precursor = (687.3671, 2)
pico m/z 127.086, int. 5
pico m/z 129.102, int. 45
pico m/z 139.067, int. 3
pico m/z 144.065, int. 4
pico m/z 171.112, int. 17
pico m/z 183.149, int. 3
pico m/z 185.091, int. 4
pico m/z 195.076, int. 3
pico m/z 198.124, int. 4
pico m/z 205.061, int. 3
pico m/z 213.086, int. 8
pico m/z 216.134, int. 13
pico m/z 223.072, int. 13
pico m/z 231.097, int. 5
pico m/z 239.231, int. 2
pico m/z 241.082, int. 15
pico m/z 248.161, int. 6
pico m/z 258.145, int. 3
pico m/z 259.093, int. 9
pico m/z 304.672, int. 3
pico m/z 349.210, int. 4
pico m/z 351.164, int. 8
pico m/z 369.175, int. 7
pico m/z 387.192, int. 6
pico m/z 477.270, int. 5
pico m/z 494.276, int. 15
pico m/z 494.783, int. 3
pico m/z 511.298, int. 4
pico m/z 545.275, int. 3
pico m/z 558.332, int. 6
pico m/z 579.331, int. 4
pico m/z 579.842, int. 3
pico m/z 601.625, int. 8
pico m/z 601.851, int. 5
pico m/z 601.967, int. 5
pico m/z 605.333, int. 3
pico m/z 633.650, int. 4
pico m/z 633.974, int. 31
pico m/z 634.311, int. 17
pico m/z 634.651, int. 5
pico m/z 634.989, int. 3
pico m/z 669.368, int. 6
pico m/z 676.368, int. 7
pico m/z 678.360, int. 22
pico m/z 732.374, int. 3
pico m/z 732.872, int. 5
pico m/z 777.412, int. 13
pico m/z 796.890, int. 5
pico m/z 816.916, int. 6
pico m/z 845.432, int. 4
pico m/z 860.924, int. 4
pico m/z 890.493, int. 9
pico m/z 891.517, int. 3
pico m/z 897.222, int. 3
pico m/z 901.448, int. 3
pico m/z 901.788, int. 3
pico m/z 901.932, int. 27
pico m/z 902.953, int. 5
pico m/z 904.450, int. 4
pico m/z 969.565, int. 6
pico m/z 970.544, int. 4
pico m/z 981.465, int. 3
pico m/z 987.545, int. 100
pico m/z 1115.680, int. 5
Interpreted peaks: 248.16 y2+ +TK | 349.21 y3+ +T | 477.27 y4+ +Q | 605.33 y5+ +Q | 676.37 y6+ +A | 777.41 y7+ +T | 890.49 y8+ +L | 987.55 y9+ +P | 494.28 y9++ | 558.33 y10++ +K | 601.85 y11++ +S | 259.09 b2+ +(ac)-ES | 387.19 b3+ +K | 129.10 y1-H2O+ | 970.54 y9-NH3+ | 241.08 b2-H2O+ | 369.18 b3-H2O+ | 144.07 a1+ | 231.10 a2+ | 678.36 p-H2O++ | 198.12 internal SK-H2O | 216.13 internal SK
First choice: (ac)-ESKPLTAQQTTK, confident
Error: -0.1 ppm
Bond coverage: 10 of 11
Source protein: Fibronectin (FN1, P02751)
Position in protein: 985-996
Neutral mass: 1372.720 Da

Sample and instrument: Organism: Homo sapiens. Protein cleavage by trypsin. Dissociation method: HCD.